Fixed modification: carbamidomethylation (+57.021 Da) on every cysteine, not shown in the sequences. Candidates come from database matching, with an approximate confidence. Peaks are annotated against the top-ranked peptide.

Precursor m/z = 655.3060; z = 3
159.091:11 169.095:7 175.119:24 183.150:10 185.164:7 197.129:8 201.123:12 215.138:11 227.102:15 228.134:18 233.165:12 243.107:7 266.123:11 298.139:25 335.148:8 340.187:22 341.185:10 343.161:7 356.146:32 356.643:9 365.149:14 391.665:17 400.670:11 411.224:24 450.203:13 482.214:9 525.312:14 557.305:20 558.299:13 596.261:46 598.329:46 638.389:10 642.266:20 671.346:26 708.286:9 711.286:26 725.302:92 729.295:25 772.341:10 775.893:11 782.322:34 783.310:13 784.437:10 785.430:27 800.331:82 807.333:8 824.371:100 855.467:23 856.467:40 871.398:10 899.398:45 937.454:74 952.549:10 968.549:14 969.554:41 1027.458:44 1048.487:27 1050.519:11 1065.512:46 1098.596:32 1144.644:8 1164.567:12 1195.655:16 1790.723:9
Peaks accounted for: 175.119 is y1+; 335.148 is y2+; 482.214 is y3+; 596.261 is y4+; 725.302 is y5+; 824.371 is y6+; 937.454 is y7+; 1065.512 is y8+; 266.123 is b2+; 642.266 is b5+; 729.295 is b6+; 365.149 is b6++; 800.331 is b7+; 400.670 is b7++; 899.398 is b8+; 450.203 is b8++; 1027.458 is b9+; 1048.487 is y8-NH3+; 711.286 is b6-H2O+; 356.146 is b6-H2O++; 782.322 is b7-H2O+; 783.310 is b7-NH3+; 391.665 is b7-H2O++; 772.341 is a7+; 871.398 is a8+; 228.134 is int VQ; 343.161 is int VEN
ID: HQDFNSAVQLVENFCR (confident)
Modified residues: only the fixed ones
Molecular formula: C84H126N26O27S
Theoretical neutral mass: 1962.9006 Da
Mass error: -2.3 ppm
Share of listed intensity explained: 59%
Backbone bonds with an ion: 12 of 15
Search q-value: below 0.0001
Protein match: Prothrombin (F2, P00734)
Residues: 248-263
Protein's organism: Homo sapiens
Observed mass: 1962.896 Da
Residues the ladder does not order: H1-Q2, D3-N5
Probable second peptide in the scan: IPELAINPLGDR/2 at m/z 654.37, with 340.187 is b3+; 557.305 is y5+; 671.346 is y6+; 855.467 is y8+; 968.549 is y9+

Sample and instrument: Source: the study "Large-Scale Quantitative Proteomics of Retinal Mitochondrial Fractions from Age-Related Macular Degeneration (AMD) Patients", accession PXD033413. The sample was obtained from Homo sapiens. Recorded for this sample: material: retinal pigment epithelium, organelle-enriched fraction; clinical group: early AMD (Minnesota Grading System stage 2). Enzyme used for proteolysis: trypsin. Data were collected on Orbitrap Fusion Lumos.